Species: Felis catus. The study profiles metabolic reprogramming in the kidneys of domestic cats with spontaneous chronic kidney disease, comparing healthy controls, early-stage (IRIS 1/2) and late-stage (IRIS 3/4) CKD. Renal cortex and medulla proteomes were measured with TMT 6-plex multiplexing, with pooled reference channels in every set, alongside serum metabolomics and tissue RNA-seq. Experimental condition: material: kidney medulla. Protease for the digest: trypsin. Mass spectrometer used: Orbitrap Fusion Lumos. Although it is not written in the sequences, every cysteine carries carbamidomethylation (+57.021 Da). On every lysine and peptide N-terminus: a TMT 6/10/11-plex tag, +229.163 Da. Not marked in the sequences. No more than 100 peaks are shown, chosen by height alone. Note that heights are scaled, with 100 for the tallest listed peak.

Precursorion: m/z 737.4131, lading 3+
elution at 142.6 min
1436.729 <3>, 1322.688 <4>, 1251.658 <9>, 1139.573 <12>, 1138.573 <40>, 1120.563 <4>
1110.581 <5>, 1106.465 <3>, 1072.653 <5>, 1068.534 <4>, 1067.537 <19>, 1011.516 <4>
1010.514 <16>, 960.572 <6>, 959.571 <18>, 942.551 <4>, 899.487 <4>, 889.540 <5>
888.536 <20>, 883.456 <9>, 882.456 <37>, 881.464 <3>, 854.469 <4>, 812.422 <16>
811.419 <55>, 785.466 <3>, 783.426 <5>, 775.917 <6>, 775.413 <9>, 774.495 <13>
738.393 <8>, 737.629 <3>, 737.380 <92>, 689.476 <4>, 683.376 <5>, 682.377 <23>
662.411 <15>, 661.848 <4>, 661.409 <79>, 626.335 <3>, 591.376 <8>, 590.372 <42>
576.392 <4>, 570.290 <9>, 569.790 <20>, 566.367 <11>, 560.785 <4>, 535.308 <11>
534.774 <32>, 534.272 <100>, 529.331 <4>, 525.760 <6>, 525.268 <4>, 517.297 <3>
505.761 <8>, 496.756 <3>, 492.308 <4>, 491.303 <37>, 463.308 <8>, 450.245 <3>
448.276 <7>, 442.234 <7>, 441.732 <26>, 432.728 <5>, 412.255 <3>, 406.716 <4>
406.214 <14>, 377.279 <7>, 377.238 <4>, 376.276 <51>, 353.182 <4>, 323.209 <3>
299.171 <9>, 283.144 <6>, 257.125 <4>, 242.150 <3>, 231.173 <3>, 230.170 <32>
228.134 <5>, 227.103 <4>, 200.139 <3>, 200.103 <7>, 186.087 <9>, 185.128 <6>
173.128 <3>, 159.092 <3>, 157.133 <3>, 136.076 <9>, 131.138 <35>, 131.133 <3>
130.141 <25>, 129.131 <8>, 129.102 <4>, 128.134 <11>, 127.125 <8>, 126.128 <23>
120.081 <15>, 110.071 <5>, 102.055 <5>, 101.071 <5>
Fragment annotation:
ion	m/z
y1	376.276
y2	491.303
y3	590.372
y4	661.409
y5	774.495
y6	888.536
y7	959.571
y8	1072.653
b1	377.238
b2	448.276
b3	535.308
b4	682.377
b5	811.419
b6	882.456
b7	1010.514
b8	1067.537
b9	1138.573
b10	1251.658
b11	1322.688
b12	1436.729
y7-NH3	942.551
b3-H2O	517.297
b9-H2O	1120.563
a5	783.426
a9	1110.581
internal AL-CO	157.133
internal AL	185.128
internal QG	186.087
internal AQ	200.103
internal NI-CO	200.139
internal NI	228.134
internal GAL	242.150
internal AQG	257.125
internal LAN	299.171
internal LANI	412.255
imm Q	101.071
imm E	102.055
imm F	120.081
cleaved tag	230.170
reporter	126.128
reporter	127.125
reporter	128.134
reporter	129.131
reporter	130.141
reporter	131.133
reporter	131.138
cleaved tag isotope	231.173
y1 isotope	377.279
y2 isotope	492.308
y3 isotope	591.376
y4 isotope	662.411
b4 isotope	683.376
b5 isotope	812.422
b6 isotope	883.456
y6 isotope	889.540
y7 isotope	960.572
b7 isotope	1011.516
b8 isotope	1068.534
b9 isotope	1139.573
Putative IDs:
#1 FASFEAQGALANIAVDK	99%
Modified residues: only the fixed ones
Share of listed intensity explained: 64%
Backbone bonds with an ion: 16 of 16
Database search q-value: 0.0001
Residues the ladder does not order: none